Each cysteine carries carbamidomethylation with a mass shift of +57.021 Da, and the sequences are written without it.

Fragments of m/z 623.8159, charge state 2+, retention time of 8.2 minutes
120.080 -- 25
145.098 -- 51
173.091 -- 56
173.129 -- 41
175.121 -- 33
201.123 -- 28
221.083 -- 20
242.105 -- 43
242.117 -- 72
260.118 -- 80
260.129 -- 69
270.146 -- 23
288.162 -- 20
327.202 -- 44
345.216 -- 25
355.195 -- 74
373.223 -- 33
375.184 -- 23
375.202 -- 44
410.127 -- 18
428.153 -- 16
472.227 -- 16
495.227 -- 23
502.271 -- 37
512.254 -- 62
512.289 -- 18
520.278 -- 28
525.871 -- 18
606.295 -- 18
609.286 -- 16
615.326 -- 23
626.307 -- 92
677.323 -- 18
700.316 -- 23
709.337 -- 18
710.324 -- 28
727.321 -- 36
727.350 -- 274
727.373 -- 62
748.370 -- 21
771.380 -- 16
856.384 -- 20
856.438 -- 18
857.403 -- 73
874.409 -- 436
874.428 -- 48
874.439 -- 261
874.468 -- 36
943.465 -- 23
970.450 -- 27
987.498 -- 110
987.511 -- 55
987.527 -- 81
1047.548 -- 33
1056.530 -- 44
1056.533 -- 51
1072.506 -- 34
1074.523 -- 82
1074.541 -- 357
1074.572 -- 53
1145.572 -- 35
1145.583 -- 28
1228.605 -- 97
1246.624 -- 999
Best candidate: TASLFTNHAER
P(correct): 0.99
Could also be: none in contention
Theoretical neutral mass: 1245.6102 Da
Error: +5.6 ppm
Cleavages seen: 10 of 10
Precursor neutral mass: 1245.617 Da
Assigned peaks: 175.121 is y(1), 375.202 is y(3), 512.254 is y(4), 626.307 is y(5), 727.350 is y(6), 874.409 is y(7), 987.498 is y(8), 1074.541 is y(9), 1145.572 is y(10), 173.091 is b(2), 260.129 is b(3), 520.278 is b(5), 943.465 is b(9), 472.227 is b(9)^2, 1072.506 is b(10), 495.227 is y(4)-17, 609.286 is y(5)-17, 709.337 is y(6)-18, 710.324 is y(6)-17, 857.403 is y(7)-17, 1056.530 is y(9)-18, 242.117 is b(3)-18, 355.195 is b(4)-18, 502.271 is b(5)-18, 145.098 is a(2), 1246.624 is precursor, 173.129 is internal SL-28, 201.123 is internal SL, 120.080 is immonium F

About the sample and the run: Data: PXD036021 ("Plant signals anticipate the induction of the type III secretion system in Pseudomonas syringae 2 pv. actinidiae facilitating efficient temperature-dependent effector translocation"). Biological source: Pseudomonas syringae. The sample was digested using trypsin. Spectra were acquired on TripleTOF 5600.